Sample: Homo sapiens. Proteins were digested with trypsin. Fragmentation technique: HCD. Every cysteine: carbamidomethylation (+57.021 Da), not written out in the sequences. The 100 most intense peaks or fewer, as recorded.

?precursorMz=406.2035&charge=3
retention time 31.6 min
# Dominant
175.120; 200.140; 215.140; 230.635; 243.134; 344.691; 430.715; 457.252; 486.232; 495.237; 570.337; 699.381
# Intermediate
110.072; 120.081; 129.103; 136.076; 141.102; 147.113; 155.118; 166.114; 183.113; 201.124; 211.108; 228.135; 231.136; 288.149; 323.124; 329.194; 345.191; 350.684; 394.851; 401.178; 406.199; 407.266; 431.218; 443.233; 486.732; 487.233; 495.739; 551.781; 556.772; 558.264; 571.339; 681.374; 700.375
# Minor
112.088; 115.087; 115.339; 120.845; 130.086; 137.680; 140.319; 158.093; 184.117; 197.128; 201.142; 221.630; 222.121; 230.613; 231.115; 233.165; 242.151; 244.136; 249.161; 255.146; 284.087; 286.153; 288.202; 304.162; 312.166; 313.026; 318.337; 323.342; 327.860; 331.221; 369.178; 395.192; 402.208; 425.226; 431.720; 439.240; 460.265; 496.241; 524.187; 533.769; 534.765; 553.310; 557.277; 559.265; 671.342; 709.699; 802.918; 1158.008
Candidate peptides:
  NLEGDLDERR: near certain
Chemical formula: C48H81N17O20; Error: +3.5 ppm; Explained intensity: 58%; Organism: Homo sapiens
Fragment annotation:
175.120 y_1 +R
331.221 y_2 +R
166.114 y_2²⁺
460.265 y_3 +E
230.635 y_3²⁺
288.149 y_4²⁺ +D
344.691 y_5²⁺ +L
402.208 y_6²⁺ +D
430.715 y_7²⁺ +G
495.237 y_8²⁺ +E
551.781 y_9²⁺ +L
228.135 b_2 +NL
158.093 y_1-NH3
443.233 y_3-NH3
221.630 y_3-H2O²⁺
222.121 y_3-NH3²⁺
557.277 y_4-H2O
558.264 y_4-NH3
671.342 y_5-NH3
486.232 y_8-H2O²⁺
211.108 b_2-NH3
200.140 a_2
215.140 int. LE-CO
243.134 int. LE
286.153 int. ER
401.178 int. DER
112.088 R-NH3 immonium
201.142 a_2 M+1
231.136 y_3²⁺ M+1
244.136 int. LE M+1
345.191 y_5²⁺ M+1
431.218 y_7²⁺ M+1
431.720 y_7²⁺ M+2
486.732 y_8-H2O²⁺ M+1
487.233 y_8-H2O²⁺ M+2
495.739 y_8²⁺ M+1
496.241 y_8²⁺ M+2
559.265 y_4-NH3 M+1